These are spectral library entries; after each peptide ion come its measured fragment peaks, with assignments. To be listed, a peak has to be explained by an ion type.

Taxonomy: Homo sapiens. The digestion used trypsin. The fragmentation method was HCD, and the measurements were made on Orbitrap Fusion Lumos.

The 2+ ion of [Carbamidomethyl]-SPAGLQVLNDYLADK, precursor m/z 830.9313
242.112 53.8 b2
333.174 42.4 y3
370.169 57.9 b4
483.253 45.0 b5
710.376 34.0 b7
758.897 50.6 y14^2+
759.398 71.3 y14^2+ 13C
838.390 40.8 y7
951.470 66.8 y8
1050.533 41.0 y9
1178.592 100.0 y10
1348.705 58.6 y12
Estimated confidence: 0.85